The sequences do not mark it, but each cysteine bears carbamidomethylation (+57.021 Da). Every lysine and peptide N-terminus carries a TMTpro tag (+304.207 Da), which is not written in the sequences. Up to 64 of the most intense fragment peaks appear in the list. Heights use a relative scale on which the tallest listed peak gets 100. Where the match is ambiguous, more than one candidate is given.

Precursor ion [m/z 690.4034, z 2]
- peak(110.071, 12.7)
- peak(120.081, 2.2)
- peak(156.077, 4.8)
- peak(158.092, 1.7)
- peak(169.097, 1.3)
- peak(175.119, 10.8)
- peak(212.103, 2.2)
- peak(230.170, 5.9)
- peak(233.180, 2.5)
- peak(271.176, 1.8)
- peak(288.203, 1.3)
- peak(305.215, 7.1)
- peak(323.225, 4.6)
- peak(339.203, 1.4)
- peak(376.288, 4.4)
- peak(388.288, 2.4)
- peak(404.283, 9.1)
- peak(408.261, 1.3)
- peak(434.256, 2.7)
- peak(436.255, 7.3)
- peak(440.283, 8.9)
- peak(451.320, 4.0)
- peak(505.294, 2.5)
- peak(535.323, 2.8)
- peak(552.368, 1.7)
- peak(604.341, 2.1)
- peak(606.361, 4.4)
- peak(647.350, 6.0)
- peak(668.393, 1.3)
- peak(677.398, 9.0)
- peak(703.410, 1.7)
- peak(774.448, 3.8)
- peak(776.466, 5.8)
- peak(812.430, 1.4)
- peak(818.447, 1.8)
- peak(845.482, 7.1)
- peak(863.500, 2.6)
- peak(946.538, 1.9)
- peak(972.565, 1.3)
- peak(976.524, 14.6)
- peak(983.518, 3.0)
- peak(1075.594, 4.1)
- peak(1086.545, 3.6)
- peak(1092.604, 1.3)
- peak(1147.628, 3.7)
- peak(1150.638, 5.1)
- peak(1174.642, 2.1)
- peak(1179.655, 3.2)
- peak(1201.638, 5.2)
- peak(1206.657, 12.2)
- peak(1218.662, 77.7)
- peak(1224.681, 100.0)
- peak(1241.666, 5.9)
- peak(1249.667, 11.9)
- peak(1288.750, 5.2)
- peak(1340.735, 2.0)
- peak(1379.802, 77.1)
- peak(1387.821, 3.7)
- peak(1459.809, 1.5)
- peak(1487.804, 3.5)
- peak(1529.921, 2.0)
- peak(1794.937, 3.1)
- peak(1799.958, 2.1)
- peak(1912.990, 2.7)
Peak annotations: 158.092 (y1-NH3), 175.119 (y1), 271.176 (y2-NH3), 288.203 (y2), 305.215 (tag ion), 376.288 (a1), 404.283 (b1), 535.323 (b2), 604.341 (y5), 606.361 (b3), 677.398 (b4), 703.410 (y6), 774.448 (y7), 776.466 (b5), 845.482 (y8), 863.500 (b6), 946.538 (b7-H2O), 976.524 (y9), 1092.604 (b8), 1379.802 (precursor)
Peptide call: VMAAVSTQLR
Chance of being right: 0.99
Next best: -
Precursor error: -0.3 ppm; Matched intensity: 33%; Bonds covered: 8 of 9; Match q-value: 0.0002; From protein: Rho family-interacting cell polarization regulator 1 (Ripor1, Q4FZU8); Position in protein: 1107-1116; Organism: Rattus norvegicus; Order not fixed by the main ion series: T7-Q8

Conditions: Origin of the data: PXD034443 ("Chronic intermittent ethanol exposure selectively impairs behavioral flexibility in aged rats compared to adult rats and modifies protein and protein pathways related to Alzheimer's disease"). The sample comes from Rattus norvegicus. Conditions of this sample: material: hippocampus; time: young adult (8 weeks old at start); tmt mix: ethanol gavage and water gavage rats; fraction: 14. Protein cleavage by trypsin. Instrument of acquisition: Q Exactive HF.